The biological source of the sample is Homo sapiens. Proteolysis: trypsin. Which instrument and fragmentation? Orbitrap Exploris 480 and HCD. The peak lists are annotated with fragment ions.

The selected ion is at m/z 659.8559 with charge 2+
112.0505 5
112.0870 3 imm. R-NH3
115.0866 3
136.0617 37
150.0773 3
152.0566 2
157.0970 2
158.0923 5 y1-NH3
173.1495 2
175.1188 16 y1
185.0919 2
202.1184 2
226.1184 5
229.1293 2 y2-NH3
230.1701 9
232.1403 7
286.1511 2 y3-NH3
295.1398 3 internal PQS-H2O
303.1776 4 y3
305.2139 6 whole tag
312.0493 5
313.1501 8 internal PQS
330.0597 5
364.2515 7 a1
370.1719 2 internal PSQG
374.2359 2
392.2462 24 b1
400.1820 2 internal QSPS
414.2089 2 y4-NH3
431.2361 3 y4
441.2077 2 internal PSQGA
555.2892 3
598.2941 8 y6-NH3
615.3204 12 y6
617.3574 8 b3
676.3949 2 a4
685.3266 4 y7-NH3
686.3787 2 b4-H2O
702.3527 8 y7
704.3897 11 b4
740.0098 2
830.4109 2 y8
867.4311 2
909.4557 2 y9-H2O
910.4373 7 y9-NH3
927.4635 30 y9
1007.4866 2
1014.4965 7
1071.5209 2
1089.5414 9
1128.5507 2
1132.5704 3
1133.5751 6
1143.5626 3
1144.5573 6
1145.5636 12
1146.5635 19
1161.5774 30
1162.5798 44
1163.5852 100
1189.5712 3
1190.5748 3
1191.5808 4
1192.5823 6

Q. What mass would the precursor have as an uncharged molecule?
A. Computed: 1317.697 Da. Method: (m/z − 1.00728) × 2.

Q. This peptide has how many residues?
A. Length: 10 residues.

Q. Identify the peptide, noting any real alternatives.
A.
1. (+304.21)-SPQSPSQGAR	firm

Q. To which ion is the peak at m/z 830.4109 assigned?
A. The peak at m/z 830.4109 comes from y8, that is, the last 8 residues (QSPSQGAR), charge 1+.